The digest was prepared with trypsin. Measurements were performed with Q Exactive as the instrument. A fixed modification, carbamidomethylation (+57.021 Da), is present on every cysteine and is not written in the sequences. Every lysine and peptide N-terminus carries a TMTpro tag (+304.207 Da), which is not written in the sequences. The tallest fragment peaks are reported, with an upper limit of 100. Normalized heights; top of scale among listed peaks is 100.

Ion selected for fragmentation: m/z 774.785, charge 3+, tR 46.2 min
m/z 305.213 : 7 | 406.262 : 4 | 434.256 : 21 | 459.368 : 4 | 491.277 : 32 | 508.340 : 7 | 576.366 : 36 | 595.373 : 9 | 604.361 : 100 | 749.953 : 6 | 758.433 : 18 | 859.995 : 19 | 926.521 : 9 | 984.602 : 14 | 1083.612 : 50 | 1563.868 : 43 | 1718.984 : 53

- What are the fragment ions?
  508.340 = y(2) +GK; 595.373 = y(3) +S; 758.433 = y(4) +Y; 984.602 = y(6) +LI; 1718.984 = y(12); 859.995 = y(12) 2+; 434.256 = b(1) +E; 491.277 = b(2) +G; 604.361 = b(3) +I; 926.521 = b(6) +PPQ; 406.262 = a(1); 576.366 = a(3); 305.213 = intact tag

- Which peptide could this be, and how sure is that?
  EGIPPQQQRLIYSGK, 0.99

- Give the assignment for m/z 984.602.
  What appears at m/z 984.602 is y(6), namely the last 6 residues (LIYSGK), charge 1+.

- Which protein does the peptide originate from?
  Ubiquitin-like protein NEDD8 (NEDD8, Q15843), residues 34 to 48.

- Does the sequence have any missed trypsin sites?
  Missed after R9; count 1.